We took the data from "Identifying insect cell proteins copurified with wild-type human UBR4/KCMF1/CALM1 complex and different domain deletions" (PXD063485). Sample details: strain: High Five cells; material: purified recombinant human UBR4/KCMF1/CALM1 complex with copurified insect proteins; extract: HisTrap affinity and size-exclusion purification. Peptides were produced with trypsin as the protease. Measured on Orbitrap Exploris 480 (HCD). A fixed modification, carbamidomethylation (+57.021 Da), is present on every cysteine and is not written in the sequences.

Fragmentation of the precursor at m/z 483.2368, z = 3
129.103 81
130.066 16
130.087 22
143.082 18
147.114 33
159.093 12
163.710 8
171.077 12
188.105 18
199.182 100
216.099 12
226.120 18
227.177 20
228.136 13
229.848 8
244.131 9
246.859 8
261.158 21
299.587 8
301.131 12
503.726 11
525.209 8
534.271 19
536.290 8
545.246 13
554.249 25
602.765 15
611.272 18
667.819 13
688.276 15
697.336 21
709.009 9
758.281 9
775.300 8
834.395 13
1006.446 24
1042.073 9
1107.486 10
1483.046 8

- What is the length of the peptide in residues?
  12 residues.

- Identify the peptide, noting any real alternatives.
  LLNTGDHYSWNK, secure

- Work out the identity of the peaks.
  147.114: y1
261.158: y2
534.271: y4
697.336: y5
834.395: y6
1006.446: y8
503.726: y8(2+)
1107.486: y9
554.249: y9(2+)
611.272: y10(2+)
667.819: y11(2+)
227.177: b2
129.103: y1-18
130.087: y1-17
244.131: y2-17
545.246: y9-18(2+)
602.765: y10-17(2+)
199.182: a2
188.105: internal NT-28
216.099: internal NT
228.136: internal LN
301.131: internal HY
159.093: Imm-W

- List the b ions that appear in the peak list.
  b2.

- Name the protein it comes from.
  Oxysterol-binding protein (LOC113493943, A0A7E5VHI8), residues 1962 to 1973.

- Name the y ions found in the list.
  y1, y2, y4, y5, y6, y8, y9, y10 and y11.